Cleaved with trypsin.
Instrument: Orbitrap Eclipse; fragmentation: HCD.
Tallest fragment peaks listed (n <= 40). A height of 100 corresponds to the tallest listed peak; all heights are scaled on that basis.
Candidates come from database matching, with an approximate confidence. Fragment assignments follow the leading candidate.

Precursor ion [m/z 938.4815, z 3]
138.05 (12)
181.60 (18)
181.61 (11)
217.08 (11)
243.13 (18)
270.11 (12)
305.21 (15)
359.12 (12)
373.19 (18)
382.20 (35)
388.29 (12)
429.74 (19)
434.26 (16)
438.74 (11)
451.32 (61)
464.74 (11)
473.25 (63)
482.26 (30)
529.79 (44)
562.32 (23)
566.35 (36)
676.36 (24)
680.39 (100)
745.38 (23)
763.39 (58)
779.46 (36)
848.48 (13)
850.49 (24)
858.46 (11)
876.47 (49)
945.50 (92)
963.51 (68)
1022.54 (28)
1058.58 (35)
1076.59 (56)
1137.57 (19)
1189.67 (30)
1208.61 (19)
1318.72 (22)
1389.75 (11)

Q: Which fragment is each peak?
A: 217.08 [int SE] | 243.13 [int LE] | 305.21 [whole tag] | 359.12 [int ADGD] | 434.26 [b1+] | 451.32 [y1+] | 562.32 [b2+] | 566.35 [y2+] | 676.36 [b3+] | 680.39 [y3+] | 745.38 [b4-H2O+] | 763.39 [b4+] | 779.46 [y4+] | 848.48 [a5+] | 850.49 [y5+] | 858.46 [b5-H2O+] | 876.47 [b5+] | 945.50 [b6-H2O+] | 963.51 [b6+] | 1022.54 [y7+] | 1058.58 [b7-H2O+] | 1076.59 [b7+] | 1137.57 [y8+] | 1189.67 [b8+] | 1208.61 [y9+] | 1318.72 [b9+] | 1389.75 [b10+]

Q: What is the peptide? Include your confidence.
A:
* [TMTpro]-EQNSLSLLEASEADGDAVNDK[TMTpro] [99%]

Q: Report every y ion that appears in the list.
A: y1, y2, y3, y4, y5, y7, y8 and y9.

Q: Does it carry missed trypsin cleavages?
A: There are none.